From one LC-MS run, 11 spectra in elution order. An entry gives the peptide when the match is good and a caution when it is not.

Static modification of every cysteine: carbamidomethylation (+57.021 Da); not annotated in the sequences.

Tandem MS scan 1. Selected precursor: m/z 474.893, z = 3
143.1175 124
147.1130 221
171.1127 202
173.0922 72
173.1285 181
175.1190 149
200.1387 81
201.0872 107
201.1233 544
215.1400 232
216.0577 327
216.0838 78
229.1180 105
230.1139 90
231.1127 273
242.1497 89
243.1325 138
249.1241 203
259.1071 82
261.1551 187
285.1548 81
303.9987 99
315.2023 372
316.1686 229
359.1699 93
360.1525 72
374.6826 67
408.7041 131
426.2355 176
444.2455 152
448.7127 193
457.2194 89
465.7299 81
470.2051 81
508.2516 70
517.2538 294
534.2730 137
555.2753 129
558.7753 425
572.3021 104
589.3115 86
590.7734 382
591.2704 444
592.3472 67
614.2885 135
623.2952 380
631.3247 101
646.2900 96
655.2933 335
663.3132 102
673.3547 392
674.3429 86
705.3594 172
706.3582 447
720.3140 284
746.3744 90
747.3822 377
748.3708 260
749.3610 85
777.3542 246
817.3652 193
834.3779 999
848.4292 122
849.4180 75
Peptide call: IEM(ox)SSLDGENRR (confidence 90%)
Peak identities: {"y1": 175.1190, "y5": 631.3247, "y5 2+": 316.1686, "y9 2+": 517.2538, "y10 2+": 590.7734, "y11 2+": 655.2933, "b2": 243.1325, "y9-H2O 2+": 508.2516, "y10-CH4SO 2+": 558.7753, "y11-CH4SO 2+": 623.2952, "y11-H2O 2+": 646.2900, "a2": 215.1400, "y10 2+ M+1": 591.2704}
Another precursor seems to contribute: IGNECLNK (2+), giving y1 147.1130, b2 171.1127, y2 261.1551, b3 285.1548, y4 534.2730, y5 663.3132, y6 777.3542, y7 834.3779

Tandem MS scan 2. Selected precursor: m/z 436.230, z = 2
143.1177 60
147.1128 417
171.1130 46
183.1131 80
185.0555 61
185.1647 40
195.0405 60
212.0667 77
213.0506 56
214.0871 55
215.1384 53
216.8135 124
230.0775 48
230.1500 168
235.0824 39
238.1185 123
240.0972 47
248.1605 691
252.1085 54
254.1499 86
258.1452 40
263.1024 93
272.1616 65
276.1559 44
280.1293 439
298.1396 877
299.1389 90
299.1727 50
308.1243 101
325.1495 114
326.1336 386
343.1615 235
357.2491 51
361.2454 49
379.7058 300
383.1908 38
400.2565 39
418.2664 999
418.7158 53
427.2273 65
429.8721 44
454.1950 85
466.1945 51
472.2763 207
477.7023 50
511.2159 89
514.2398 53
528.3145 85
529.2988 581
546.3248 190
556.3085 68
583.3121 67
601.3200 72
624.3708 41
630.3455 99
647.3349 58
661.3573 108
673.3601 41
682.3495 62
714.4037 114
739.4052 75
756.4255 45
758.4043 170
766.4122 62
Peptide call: (pyro)-QVDAAKEK (confidence 40%)
Peak identities: {"y1": 147.1128, "y2": 276.1559, "y5": 546.3248, "y6": 661.3573, "b3": 326.1336, "y2-H2O": 258.1452, "y5-H2O": 528.3145, "y5-NH3": 529.2988, "b3-H2O": 308.1243, "a2": 183.1131, "a3": 298.1396, "prec-H2O 2+": 427.2273}

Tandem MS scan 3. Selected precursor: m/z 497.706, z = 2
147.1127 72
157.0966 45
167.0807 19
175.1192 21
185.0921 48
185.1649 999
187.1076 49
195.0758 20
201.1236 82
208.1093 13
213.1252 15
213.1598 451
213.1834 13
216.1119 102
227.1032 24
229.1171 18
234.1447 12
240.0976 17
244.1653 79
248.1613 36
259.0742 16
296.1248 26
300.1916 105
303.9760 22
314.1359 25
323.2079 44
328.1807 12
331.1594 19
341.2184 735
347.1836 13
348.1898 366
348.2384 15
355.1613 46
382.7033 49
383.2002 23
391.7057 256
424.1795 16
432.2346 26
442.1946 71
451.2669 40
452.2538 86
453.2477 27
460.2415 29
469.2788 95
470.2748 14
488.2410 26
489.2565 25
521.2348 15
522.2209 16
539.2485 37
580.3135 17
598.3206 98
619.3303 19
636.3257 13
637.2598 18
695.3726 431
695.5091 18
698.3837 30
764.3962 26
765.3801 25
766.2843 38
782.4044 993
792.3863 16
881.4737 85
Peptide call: DLEDDEMK (confidence 90%)
Peak identities: {"y1": 147.1127, "y4": 522.2209, "y6": 766.2843, "b2": 229.1171, "a2": 201.1236}
Another precursor seems to contribute: LVSPEQPPK (2+), giving b2 213.1598, y2 244.1653, b3 300.1916, y3 341.2184, y4 469.2788, y5 598.3206, y6 695.3726, y7 782.4044, y8 881.4737

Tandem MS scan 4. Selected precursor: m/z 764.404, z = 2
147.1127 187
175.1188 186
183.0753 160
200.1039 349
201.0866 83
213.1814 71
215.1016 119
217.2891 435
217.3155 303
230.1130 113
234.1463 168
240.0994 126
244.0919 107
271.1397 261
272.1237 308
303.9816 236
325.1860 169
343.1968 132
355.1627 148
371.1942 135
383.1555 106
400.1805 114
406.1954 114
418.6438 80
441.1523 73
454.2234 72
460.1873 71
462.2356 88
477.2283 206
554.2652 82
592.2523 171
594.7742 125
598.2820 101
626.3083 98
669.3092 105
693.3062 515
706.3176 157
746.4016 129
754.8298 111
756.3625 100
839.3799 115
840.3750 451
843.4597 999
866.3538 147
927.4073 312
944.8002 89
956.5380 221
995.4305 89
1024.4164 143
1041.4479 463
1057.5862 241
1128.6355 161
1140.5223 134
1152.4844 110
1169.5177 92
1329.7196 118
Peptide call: not identified

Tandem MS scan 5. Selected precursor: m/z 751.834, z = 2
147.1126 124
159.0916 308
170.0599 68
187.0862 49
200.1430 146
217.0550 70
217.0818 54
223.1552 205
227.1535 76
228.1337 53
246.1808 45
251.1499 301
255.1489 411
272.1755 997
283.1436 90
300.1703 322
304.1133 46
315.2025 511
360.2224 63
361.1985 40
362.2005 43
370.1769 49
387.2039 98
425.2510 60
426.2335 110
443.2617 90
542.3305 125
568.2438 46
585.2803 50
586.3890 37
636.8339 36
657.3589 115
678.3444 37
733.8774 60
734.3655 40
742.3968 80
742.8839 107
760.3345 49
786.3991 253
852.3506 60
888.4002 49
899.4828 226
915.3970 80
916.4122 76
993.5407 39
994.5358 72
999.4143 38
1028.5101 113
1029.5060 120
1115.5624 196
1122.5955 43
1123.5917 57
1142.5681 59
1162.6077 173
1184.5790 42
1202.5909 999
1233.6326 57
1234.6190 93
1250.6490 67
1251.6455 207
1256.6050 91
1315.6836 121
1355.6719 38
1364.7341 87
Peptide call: QFLDFGSSNACEK (confidence 45%)
Peak identities: {"y1": 147.1126, "y8": 852.3506, "y9": 999.4143}

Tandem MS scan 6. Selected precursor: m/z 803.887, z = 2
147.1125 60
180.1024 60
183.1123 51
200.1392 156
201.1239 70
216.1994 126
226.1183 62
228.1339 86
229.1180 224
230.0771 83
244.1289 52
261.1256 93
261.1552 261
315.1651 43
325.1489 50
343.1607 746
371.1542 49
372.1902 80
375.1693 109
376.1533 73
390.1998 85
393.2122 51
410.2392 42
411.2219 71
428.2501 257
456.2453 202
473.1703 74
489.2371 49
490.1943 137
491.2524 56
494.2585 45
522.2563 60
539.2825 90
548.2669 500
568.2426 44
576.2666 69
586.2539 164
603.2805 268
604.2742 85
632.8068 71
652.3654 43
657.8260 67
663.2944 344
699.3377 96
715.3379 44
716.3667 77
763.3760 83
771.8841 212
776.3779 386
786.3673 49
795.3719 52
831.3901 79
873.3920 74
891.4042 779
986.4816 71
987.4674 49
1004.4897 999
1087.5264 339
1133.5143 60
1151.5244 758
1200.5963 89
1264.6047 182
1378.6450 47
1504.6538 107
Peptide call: LDNLM(ox)LDLDGTENK (confidence 99%)
Peak identities: {"y1": 147.1125, "y2": 261.1552, "y3": 390.1998, "y5": 548.2669, "y6": 663.2944, "y7": 776.3779, "y8": 891.4042, "y9": 1004.4897, "y10": 1151.5244, "y10 2+": 576.2666, "y11": 1264.6047, "y11 2+": 632.8068, "y12": 1378.6450, "b2": 229.1180, "b3": 343.1607, "b4": 456.2453, "b5": 603.2805, "b6": 716.3667, "b7": 831.3901, "y2-NH3": 244.1289, "y3-H2O": 372.1902, "y8-H2O": 873.3920, "y9-H2O": 986.4816, "y9-NH3": 987.4674, "y10-CH4SO": 1087.5264, "y10-H2O": 1133.5143, "b3-H2O": 325.1489, "b5-CH4SO": 539.2825, "b5-NH3": 586.2539, "b6-CH4SO": 652.3654, "b6-NH3": 699.3377, "a2": 201.1239, "a3": 315.1651, "a4": 428.2501, "prec-CH4SO 2+": 771.8841, "prec-NH3 2+": 795.3719, "internal-NL-CO": 200.1392, "internal-NL": 228.1339, "internal-DN": 230.0771, "internal-LM(ox)": 261.1256, "internal-NLM(ox)": 375.1693, "internal-M(ox)LD": 376.1533, "internal-LM(ox)LD": 489.2371, "internal-DNLM(ox)": 490.1943}

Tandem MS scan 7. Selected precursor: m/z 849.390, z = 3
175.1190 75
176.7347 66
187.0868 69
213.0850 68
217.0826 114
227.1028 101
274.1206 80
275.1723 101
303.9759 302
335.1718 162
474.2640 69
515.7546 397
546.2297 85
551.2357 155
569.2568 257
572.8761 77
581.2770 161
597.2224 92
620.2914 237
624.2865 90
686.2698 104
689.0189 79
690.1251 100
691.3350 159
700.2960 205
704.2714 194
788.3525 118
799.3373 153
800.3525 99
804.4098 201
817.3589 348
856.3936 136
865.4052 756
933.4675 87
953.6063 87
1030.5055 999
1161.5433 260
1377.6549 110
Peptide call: EATDDTALPGPTSEMPELASEEQK (confidence 90%)
Peak identities: {"y2": 275.1723, "y5": 620.2914, "y6": 691.3350, "y7": 804.4098, "y8": 933.4675, "y9": 1030.5055, "y9 2+": 515.7546, "y10": 1161.5433, "y10 2+": 581.2770, "y14 2+": 788.3525, "y16 2+": 865.4052, "b7": 704.2714, "b8": 817.3589, "y16-H2O 2+": 856.3936, "b7-H2O": 686.2698, "b8-H2O": 799.3373, "internal-TD": 217.0826, "internal-PE": 227.1028, "internal-PGPTSE": 569.2568}

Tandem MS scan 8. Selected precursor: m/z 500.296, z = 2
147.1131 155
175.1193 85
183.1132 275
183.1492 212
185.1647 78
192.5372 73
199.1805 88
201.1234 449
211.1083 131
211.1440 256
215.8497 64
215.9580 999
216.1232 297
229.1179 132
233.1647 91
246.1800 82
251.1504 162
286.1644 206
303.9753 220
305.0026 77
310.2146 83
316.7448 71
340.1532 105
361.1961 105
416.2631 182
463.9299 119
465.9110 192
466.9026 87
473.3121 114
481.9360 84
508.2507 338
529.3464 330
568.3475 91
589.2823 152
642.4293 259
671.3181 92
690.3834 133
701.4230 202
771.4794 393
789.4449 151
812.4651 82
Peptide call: EVELLQLR (confidence 90%)
Peak identities: {"y1": 175.1193, "y3": 416.2631, "y4": 529.3464, "y5": 642.4293, "y6": 771.4794, "b2": 229.1179, "b2-H2O": 211.1083, "b3-H2O": 340.1532, "a2": 201.1234}
Another precursor seems to contribute: HLQEYQDLLNVK (3+), giving y1 147.1131, y2 246.1800, b2 251.1504, y4 473.3121, b4 508.2507, b5 671.3181, y6 701.4230

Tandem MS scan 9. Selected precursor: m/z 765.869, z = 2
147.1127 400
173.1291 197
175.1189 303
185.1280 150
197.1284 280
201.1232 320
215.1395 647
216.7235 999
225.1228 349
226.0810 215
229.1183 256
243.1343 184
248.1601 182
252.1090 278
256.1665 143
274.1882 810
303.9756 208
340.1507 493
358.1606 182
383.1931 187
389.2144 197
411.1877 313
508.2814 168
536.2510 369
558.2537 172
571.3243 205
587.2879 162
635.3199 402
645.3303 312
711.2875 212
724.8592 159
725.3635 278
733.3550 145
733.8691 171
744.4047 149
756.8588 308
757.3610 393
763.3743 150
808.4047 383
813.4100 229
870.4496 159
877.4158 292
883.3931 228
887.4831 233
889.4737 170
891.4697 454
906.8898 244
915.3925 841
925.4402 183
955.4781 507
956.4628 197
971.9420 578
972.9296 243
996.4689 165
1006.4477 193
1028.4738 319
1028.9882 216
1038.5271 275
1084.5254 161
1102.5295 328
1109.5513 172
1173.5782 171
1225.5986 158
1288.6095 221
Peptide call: ELDAFFYHM(ox)LTK (confidence 99%)
Peak identities: {"y1": 147.1127, "y2": 248.1601, "y4": 508.2814, "y5": 645.3303, "y6": 808.4047, "y7": 955.4781, "y8": 1102.5295, "y9": 1173.5782, "y9 2+": 587.2879, "y10": 1288.6095, "b2": 243.1343, "b3": 358.1606, "y6-CH4SO": 744.4047, "y7-CH4SO": 891.4697, "y8-H2O": 1084.5254, "b2-H2O": 225.1228, "b3-H2O": 340.1507, "b4-H2O": 411.1877, "b5-H2O": 558.2537, "a2": 215.1395, "prec-CH4SO 2+": 733.8691, "prec-H2O 2+": 756.8588, "prec-NH3 2+": 757.3610}
Another precursor seems to contribute: HNLCGETEEEM(ox)IRVDILENQVM(ox)DVR (4+), giving y1 175.1189, b2 252.1090, y2 274.1882, y3 389.2144, y4 536.2510, y5 635.3199, b6 711.2875, y6 763.3743, y7 877.4158

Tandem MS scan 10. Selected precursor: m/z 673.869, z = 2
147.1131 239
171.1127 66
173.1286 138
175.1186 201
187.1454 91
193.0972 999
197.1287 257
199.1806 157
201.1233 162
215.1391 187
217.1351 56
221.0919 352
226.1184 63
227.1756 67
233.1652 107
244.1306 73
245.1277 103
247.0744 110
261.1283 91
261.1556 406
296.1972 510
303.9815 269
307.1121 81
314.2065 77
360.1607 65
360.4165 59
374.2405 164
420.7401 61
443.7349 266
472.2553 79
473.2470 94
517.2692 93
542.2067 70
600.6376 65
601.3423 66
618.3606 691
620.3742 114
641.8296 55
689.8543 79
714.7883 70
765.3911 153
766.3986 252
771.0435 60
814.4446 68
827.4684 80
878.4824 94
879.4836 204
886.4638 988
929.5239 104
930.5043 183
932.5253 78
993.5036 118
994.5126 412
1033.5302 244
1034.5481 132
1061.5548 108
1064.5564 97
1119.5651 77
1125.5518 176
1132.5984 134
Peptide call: LTVFPDGTLEVR (confidence 70%)
Peak identities: {"y1": 175.1186, "y8": 886.4638, "y8 2+": 443.7349, "y9": 1033.5302, "y9 2+": 517.2692, "y10": 1132.5984, "b2": 215.1391, "b3": 314.2065, "b2-H2O": 197.1287, "b3-H2O": 296.1972, "a2": 187.1454}
Another precursor seems to contribute: GYMDLM(ox)PFINK (2+), giving y1 147.1131, b2 221.0919, y2 261.1556, y3 374.2405, y5 618.3606, y6 765.3911, y7 878.4824, y8 993.5036

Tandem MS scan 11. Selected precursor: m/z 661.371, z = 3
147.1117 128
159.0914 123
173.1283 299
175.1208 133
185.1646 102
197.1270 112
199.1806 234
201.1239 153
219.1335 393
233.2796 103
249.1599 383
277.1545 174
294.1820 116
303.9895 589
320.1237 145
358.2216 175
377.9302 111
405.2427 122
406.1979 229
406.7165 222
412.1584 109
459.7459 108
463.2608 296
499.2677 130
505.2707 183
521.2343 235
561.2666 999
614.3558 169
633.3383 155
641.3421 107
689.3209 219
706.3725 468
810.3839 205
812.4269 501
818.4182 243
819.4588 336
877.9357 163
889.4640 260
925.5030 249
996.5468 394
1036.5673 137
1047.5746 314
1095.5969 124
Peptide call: GGRVEIEAIAVQGPLTTASL (confidence 90%)
Peak identities: {"y2": 219.1335, "b5": 499.2677, "b8": 812.4269, "b8 2+": 406.7165, "b9": 925.5030, "b9 2+": 463.2608, "b10": 996.5468, "b11": 1095.5969, "y2-H2O": 201.1239}

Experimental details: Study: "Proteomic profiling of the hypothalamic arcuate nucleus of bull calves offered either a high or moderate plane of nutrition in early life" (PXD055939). Sample species: Bos taurus. Sample details: material: hypothalamic arcuate nucleus. The sample was digested using trypsin. Run on Q Exactive HF, fragmented with HCD.